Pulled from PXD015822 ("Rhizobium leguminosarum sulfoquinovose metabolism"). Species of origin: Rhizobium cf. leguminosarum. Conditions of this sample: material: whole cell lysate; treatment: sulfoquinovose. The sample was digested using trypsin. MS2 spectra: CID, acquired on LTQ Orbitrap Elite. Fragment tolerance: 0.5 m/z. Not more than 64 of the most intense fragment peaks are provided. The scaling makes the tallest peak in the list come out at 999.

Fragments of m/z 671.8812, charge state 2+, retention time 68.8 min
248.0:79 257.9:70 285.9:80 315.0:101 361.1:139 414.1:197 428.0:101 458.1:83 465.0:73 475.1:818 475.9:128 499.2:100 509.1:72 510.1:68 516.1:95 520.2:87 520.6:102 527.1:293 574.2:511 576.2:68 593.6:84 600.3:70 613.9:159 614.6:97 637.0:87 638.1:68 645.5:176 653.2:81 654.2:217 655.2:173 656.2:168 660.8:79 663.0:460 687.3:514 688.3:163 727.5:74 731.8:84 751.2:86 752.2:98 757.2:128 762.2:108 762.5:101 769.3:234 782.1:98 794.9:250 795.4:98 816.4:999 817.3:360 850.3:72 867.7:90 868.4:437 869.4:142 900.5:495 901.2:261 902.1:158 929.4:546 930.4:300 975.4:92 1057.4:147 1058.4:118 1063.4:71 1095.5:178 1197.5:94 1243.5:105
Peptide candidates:
  VGEQLELVNLTK [firm, 99%]
Modifications: none
Molecular formula: C59H103N15O20
Theoretical neutral mass: 1341.7504 Da
Precursor mass error: -1.9 ppm
Intensity explained: 64%
Bond coverage: 10 of 11
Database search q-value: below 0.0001
Precursor neutral mass: 1341.748 Da
Order taken from the database: T11-K12
Fragment matches: 248.0 [y2]; 285.9 [b3]; 361.1 [y3]; 414.1 [b4]; 458.1 [y4-NH3]; 465.0 [y8 2+]; 475.1 [y4]; 475.9 [y4 isotope]; 499.2 [a5]; 509.1 [b5-H2O]; 527.1 [b5]; 574.2 [y5]; 593.6 [y10 2+]; 663.0 [p-H2O 2+]; 687.3 [y6]; 688.3 [y6 isotope]; 751.2 [b7-H2O]; 752.2 [b7-NH3]; 769.3 [b7]; 816.4 [y7]; 817.3 [y7 isotope]; 850.3 [b8-H2O]; 868.4 [b8]; 869.4 [b8 isotope]; 929.4 [y8]; 930.4 [y8 isotope]; 1057.4 [y9]; 1058.4 [y9 isotope]; 1095.5 [b10]; 1243.5 [y11]